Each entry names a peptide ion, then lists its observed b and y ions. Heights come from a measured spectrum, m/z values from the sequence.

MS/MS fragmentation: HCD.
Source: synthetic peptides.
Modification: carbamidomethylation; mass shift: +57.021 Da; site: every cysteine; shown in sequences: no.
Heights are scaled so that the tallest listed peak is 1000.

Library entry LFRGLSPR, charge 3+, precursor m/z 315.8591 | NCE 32
```text
peak 175.119 460 [y1]
peak 272.172 200 [y2]
peak 343.209 130 [y6^2+]
peak 359.204 220 [y3]
peak 416.743 1000 [y7^2+]
peak 474.282 90 [b4]
peak 529.309 470 [y5]
```

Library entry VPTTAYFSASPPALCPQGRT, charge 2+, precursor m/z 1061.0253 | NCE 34
```text
peak 197.128 90 [b2]
peak 276.167 30 [y2]
peak 298.176 50 [b3]
peak 333.188 50 [y3]
peak 399.224 60 [b4]
peak 470.261 130 [b5]
peak 548.782 100 [y10^2+]
peak 558.299 260 [y5]
peak 633.324 70 [b6]
peak 718.330 170 [y6]
peak 780.393 20 [b7]
peak 831.414 70 [y7]
peak 867.425 10 [b8]
peak 902.451 50 [y8]
peak 938.462 20 [b9]
peak 999.504 140 [y9]
peak 1096.557 1000 [y10]
peak 1183.589 440 [y11]
peak 1254.626 240 [y12]
peak 1341.658 490 [y13]
peak 1488.726 370 [y14]
peak 1651.790 230 [y15]
peak 1722.827 80 [y16]
peak 1823.875 50 [y17]
peak 1924.922 60 [y18]
```

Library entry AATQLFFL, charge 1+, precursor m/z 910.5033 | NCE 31
```text
peak 143.081 280 [b2]
peak 244.129 280 [b3]
peak 279.170 380 [y2]
peak 372.188 1000 [b4]
peak 426.239 60 [y3]
peak 485.272 810 [b5]
peak 539.323 30 [y4]
peak 632.340 300 [b6]
peak 667.381 20 [y5]
peak 779.409 70 [b7]
```

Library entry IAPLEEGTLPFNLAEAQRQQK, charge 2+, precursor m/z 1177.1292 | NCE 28
```text
peak 653.350 91 [b6]
peak 758.427 182 [y6]
peak 811.420 182 [b8]
peak 924.504 182 [b9]
peak 958.506 182 [y8]
peak 1085.069 1000 [y19^2+]
peak 1120.587 91 [y20^2+]
peak 1168.625 455 [b11]
peak 1429.755 727 [y12]
```

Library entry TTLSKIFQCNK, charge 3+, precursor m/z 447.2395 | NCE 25
```text
peak 147.113 80 [y1]
peak 203.103 220 [b2]
peak 261.156 20 [y2]
peak 316.187 40 [b3]
peak 421.186 50 [y3]
peak 469.250 120 [y7^2+]
peak 512.766 400 [y8^2+]
peak 549.245 50 [y4]
peak 569.308 1000 [y9^2+]
peak 619.832 320 [y10^2+]
peak 644.398 10 [b6]
peak 696.313 130 [y5]
peak 809.397 90 [y6]
peak 937.492 20 [y7]
peak 1024.524 20 [y8]
```

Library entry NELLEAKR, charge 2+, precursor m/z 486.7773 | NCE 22
```text
peak 175.119 150 [y1]
peak 244.093 1000 [b2]
peak 303.214 50 [y2]
peak 308.692 10 [y5^2+]
peak 357.177 610 [b3]
peak 365.235 430 [y6^2+]
peak 374.251 180 [y3]
peak 429.756 270 [y7^2+]
peak 470.261 140 [b4]
peak 503.294 450 [y4]
peak 599.304 30 [b5]
peak 616.378 600 [y5]
peak 670.341 20 [b6]
peak 729.462 550 [y6]
peak 858.504 20 [y7]
```

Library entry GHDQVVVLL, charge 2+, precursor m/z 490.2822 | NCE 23
```text
peak 132.102 170 [y1]
peak 245.186 430 [y2]
peak 318.659 130 [b6^2+]
peak 344.254 40 [y3]
peak 368.193 310 [b7^2+]
peak 424.735 100 [b8^2+]
peak 438.173 20 [b4]
peak 537.242 100 [b5]
peak 636.310 410 [b6]
peak 735.378 1000 [b7]
peak 848.462 250 [b8]
```

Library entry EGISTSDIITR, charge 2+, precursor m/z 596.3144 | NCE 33
```text
peak 175.119 70 [y1]
peak 187.071 210 [b2]
peak 276.167 100 [y2]
peak 300.155 50 [b3]
peak 387.187 20 [b4]
peak 389.251 140 [y3]
peak 502.335 210 [y4]
peak 617.362 170 [y5]
peak 704.394 500 [y6]
peak 805.441 430 [y7]
peak 892.473 1000 [y8]
peak 1005.557 30 [y9]
peak 1062.579 30 [y10]
```